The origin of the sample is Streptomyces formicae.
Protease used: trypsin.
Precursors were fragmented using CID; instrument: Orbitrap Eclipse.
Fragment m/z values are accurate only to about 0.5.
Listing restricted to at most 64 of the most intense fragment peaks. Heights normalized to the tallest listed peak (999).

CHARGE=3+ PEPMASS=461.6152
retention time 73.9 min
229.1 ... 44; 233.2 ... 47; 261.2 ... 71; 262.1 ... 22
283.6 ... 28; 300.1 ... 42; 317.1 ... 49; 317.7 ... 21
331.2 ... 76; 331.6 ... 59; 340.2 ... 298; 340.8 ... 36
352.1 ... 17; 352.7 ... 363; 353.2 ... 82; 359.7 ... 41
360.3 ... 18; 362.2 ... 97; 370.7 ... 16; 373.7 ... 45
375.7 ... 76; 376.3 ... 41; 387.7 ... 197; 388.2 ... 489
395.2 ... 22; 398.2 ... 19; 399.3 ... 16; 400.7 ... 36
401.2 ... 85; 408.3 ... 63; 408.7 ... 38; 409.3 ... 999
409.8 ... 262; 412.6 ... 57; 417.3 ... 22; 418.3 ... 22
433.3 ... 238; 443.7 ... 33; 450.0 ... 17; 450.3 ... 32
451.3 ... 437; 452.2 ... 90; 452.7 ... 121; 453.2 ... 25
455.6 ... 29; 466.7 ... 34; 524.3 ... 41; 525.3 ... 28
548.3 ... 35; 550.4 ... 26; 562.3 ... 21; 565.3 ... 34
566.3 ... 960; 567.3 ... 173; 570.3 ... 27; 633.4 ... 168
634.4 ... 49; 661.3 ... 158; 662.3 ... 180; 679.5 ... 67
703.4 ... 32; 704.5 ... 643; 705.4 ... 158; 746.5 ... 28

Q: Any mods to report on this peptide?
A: Yes. Modification(s): a TMTpro tag on the N-terminus and a TMTpro tag on K7.

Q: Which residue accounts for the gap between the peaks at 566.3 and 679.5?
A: With a residue mass of 113.1, leucine or isoleucine (L/I) matches the gap of 113.2.

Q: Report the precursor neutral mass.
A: The calculation (m/z − 1.00728) × 3 returns 1381.824 Da.

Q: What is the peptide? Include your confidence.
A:
1. [+304.2071]-AWAALDK[+304.2071] 99%

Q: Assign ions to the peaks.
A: 340.2 (y3 2+), 352.7 (b4 2+), 375.7 (y4 2+), 376.3 (b1), 409.3 (b5 2+), 433.3 (y1-H2O), 451.3 (y1), 452.2 (y1 M+1), 548.3 (y2-H2O), 562.3 (b2), 566.3 (y2), 567.3 (y2 M+1), 633.4 (b3), 634.4 (b3 M+1), 661.3 (y3-H2O), 662.3 (y3-NH3), 679.5 (y3), 704.5 (b4), 705.4 (b4 M+1)

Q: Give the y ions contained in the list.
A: y1, y2, y3 and y4.

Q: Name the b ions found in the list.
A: b1, b2, b3, b4 and b5.